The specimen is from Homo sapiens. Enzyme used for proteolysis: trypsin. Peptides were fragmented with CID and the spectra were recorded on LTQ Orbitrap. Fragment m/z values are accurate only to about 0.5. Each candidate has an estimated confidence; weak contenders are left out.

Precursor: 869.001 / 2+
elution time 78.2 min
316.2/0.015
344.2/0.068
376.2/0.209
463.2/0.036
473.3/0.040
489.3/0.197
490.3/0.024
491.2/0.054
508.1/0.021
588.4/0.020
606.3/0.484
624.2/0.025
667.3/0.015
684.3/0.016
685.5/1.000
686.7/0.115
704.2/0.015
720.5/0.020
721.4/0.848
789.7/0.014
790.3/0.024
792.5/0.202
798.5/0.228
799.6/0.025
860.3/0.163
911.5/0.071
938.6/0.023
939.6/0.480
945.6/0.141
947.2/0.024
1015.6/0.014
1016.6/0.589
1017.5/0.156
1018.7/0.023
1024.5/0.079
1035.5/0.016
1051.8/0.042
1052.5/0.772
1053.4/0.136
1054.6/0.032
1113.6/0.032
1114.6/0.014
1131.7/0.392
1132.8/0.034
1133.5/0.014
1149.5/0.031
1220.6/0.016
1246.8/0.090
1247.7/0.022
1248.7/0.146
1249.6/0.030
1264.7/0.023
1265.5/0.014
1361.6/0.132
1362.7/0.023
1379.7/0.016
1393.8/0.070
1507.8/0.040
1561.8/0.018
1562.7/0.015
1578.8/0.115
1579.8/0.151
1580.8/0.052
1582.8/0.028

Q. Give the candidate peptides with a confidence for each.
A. [TMT6plex]-NFDDAFLPVLK[TMT6plex]
Estimated confidence: high
Competing matches: none

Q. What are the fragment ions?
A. 376.2 = y1; 489.3 = y2; 588.4 = y3; 685.5 = y4; 798.5 = y5; 945.6 = y6; 1016.6 = y7; 1131.7 = y8; 1246.8 = y9; 1393.8 = y10; 344.2 = b1; 491.2 = b2; 606.3 = b3; 721.4 = b4; 792.5 = b5; 939.6 = b6; 1052.5 = b7; 1149.5 = b8; 1248.7 = b9; 1361.6 = b10; 1113.6 = y8-H2O; 473.3 = b2-H2O; 1035.5 = b7-NH3; 316.2 = a1; 463.2 = a2; 911.5 = a6; 1024.5 = a7; 860.3 = parent-H2O²⁺; 490.3 = y2 M+1; 799.6 = y5 M+1; 1017.5 = y7 M+1; 1053.4 = b7 M+1; 1132.8 = y8 M+1; 1247.7 = y9 M+1; 1249.6 = b9 M+1; 1362.7 = b10 M+1

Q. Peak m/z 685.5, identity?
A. m/z 685.5 corresponds to y4, i.e. the last 4 residues (PVLK), charge 1+.